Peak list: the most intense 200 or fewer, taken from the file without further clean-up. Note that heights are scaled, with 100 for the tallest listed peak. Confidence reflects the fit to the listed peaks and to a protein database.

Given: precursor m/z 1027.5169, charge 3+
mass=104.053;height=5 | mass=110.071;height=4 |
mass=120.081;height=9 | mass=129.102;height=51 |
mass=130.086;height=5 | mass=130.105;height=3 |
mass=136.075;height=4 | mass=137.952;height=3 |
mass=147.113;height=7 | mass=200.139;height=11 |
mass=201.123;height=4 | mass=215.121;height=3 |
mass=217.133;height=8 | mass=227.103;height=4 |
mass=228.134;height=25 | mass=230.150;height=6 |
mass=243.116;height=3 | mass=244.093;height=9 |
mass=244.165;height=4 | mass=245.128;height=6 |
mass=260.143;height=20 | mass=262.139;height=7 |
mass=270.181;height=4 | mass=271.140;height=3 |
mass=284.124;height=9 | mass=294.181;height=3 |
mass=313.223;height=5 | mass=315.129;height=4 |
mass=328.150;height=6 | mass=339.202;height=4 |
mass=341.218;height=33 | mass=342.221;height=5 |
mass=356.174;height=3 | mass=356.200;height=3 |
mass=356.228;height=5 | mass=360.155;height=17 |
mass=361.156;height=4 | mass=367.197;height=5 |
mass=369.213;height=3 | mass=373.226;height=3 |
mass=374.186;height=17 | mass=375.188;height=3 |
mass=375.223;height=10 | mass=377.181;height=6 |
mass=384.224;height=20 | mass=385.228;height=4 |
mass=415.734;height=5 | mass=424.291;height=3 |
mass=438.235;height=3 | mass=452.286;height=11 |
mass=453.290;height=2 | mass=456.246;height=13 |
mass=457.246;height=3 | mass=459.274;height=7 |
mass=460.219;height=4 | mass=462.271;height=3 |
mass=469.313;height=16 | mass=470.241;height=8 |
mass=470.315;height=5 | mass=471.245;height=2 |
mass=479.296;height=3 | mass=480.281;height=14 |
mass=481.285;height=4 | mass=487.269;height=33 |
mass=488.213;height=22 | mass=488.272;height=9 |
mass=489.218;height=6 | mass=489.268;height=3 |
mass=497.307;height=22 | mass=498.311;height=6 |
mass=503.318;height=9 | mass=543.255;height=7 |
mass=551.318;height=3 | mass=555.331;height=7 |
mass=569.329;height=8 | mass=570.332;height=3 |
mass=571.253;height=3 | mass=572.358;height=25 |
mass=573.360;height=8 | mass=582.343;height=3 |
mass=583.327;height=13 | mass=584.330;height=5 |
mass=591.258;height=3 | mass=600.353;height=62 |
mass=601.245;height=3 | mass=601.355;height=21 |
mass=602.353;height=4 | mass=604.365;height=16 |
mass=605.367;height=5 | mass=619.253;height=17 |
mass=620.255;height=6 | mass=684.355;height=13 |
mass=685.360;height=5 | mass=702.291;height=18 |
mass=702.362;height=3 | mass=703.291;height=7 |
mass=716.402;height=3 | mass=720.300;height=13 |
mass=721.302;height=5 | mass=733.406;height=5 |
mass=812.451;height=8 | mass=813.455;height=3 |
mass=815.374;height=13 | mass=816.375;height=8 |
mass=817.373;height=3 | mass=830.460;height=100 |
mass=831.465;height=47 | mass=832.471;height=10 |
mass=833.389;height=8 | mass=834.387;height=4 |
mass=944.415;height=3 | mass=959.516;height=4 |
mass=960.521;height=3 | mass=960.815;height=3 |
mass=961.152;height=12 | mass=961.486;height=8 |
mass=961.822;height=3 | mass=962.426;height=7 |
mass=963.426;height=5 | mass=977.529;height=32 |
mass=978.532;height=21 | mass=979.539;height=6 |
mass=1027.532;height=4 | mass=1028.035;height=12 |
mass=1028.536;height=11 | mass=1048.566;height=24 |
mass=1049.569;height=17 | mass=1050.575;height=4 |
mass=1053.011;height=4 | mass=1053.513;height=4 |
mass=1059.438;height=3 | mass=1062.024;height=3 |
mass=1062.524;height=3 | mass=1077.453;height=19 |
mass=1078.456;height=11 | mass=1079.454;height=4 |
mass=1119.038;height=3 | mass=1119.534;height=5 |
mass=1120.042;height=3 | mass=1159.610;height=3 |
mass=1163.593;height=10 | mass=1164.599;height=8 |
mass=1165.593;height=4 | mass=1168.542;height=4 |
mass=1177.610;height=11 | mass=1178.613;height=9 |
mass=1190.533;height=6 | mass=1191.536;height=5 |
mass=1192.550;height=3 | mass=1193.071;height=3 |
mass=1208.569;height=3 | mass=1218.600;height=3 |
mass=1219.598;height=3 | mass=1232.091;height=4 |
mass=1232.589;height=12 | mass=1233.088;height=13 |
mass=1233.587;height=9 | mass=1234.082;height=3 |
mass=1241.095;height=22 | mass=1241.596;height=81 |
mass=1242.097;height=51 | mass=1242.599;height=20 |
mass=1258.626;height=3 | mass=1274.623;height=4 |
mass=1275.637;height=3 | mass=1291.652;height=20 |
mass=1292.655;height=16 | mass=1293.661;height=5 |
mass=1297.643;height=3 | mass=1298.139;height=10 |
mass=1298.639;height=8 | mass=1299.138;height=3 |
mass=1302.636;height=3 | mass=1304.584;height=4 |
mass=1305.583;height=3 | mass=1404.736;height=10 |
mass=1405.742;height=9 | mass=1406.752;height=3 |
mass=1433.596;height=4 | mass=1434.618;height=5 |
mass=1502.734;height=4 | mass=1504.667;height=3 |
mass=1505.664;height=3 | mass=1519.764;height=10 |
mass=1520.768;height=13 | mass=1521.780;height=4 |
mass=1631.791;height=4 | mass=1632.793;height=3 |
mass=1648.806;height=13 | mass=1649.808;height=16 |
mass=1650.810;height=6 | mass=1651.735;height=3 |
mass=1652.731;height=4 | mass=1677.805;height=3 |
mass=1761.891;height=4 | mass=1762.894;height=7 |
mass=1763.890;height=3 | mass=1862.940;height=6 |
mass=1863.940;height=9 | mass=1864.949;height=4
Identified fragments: y7 830.460; b5 600.353; y1-H2O 129.102; y7 iso1 831.465; b4 487.269; int. NLI 341.218; y8 977.529; a5 572.358; int. NL 228.134; y9 1048.566; int. PFDQ 488.213; y21++ 1241.095; y8 iso1 978.532; b5 iso1 601.355; b2 260.143; y11 1291.652; int. PFD 360.155; y9 iso1 1049.569; int. PFDQM 619.253; b3 374.186; y5 604.365; int. KNLI 469.313; y14 iso1 1649.808; y11 iso1 1292.655; y21-NH3++ iso1 1233.088; int. PETKLD 684.355; int. PFDQMT 720.300; y14 1648.806; y13 iso1 1520.768; b5-NH3 583.327; int. PETK 456.246; y21-NH3++ 1232.589; int. NL-CO 200.139; y10 1177.610; y12 1404.736; y3 375.223; y13 1519.764; y7 iso2 832.471; y12 iso1 1405.742; y4 503.318; int. DQ 244.093; y21-NH3++ iso2 1233.587; b4 iso1 488.272; y16 iso1 1863.940; imm F 120.081; y10 iso1 1178.613; a5 iso1 573.360; int. PETKL 569.329; int. PF-CO 217.133; b4-NH3 470.241; y7-H2O 812.451; a4 459.274; y2 262.139; y1 147.113; y15 iso1 1762.894; y14 iso2 1650.810; int. TK 230.150; y8 iso2 979.539; int. PET 328.150; int. PF 245.128; int. PFDQ iso1 489.218; y16 1862.940; int. PFDQM iso1 620.255; int. NLI iso1 342.221; imm M 104.053; int. KNL 356.228; int. PFDQMT iso1 721.302; y5 iso1 605.367; b5-NH3 iso1 584.330; y6 733.406; int. PETKLD iso1 685.360; y1-NH3 130.086; y19++ iso1 1119.534; int. KNLI iso1 470.315; y7++ 415.734; y11 iso2 1293.661; y13 iso2 1521.780; y15 1761.891; y14-NH3 1631.791; b5 iso2 602.353; y16 iso2 1864.949; int. NEA 315.129; y11-NH3 1274.623; y18-NH3++ iso1 1053.513; int. PE 227.103; y9 iso2 1050.575; int. QMT 361.156; y21-H2O++ 1232.091; y18-NH3++ 1053.011; y13-NH3 1502.734; y19++ 1119.038; y7-H2O iso1 813.455; b3 iso1 375.188; y11-NH3 iso1 1275.637; y14-NH3 iso1 1632.793; b5-H2O 582.343; y8++ 489.268; y19++ iso2 1120.042; y1-H2O iso1 130.105; b10 iso1 1219.598; y15 iso2 1763.890; b10 1218.600; int. PETK iso1 457.246; b2-NH3 243.116; y12 iso2 1406.752; y21-NH3++ iso3 1234.082; y22++ 1297.643; int. PETKL iso1 570.332; b3-H2O 356.174; int. IEDL 471.245
Sequences that fit:
* MKNLIPFDQMTIEDLNEAFPETKLDK (99%)
Calculated monoisotopic mass: 3079.5246 Da; Error: +1.4 ppm; Explained intensity: 66%; Bond coverage: 21 of 25; Protein match: ATP synthase peripheral stalk subunit d, mitochondrial (ATP5PD, O75947); Taxon: Homo sapiens; Precursor neutral mass: 3079.529 Da; Order taken from the database: M1-K2, P6-F7, D8-M10

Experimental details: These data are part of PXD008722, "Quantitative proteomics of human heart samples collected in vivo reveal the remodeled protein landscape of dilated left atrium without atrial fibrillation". Source species: Homo sapiens. The sample: material: right atrium biopsy; clinical group: mitral valve regurgitation; fraction: 4. Digested with trypsin. Mass spectrometer Q Exactive, fragmentation HCD.